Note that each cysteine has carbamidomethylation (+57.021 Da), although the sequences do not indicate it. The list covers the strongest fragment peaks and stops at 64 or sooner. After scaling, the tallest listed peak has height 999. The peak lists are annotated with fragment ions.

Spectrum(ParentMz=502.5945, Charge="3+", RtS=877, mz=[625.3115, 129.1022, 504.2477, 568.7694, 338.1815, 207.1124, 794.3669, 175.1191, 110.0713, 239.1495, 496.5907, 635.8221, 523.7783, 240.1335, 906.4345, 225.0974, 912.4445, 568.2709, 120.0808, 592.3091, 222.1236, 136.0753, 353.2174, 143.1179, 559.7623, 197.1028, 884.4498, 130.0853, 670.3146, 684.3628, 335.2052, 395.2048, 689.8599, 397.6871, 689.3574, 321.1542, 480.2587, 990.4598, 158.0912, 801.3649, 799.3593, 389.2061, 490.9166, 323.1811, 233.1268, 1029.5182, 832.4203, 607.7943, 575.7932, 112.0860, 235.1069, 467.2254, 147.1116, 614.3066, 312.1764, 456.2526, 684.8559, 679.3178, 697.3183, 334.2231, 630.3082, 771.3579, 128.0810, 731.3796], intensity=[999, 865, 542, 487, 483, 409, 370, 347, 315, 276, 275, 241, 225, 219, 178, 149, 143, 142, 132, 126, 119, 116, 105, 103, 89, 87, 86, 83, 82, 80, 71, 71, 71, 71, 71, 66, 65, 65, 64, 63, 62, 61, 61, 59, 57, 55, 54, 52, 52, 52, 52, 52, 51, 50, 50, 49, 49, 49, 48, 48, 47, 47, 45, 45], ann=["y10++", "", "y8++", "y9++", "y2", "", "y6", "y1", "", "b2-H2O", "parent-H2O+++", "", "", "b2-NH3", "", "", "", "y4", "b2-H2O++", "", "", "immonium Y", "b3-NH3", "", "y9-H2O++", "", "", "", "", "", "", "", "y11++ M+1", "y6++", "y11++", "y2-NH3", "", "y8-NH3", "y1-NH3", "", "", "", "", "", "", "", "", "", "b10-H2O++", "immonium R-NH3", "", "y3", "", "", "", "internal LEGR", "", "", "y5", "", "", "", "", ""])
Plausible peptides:
1. QKLEGRPETEYR	high, 99%
Precursor error: -1.2 ppm | Bonds covered: 10 of 11 | Precursor neutral mass: 1504.762 Da

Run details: Experimental condition: run type: standard. Precursor fragmentation: HCD. The sample consists of synthetic peptides.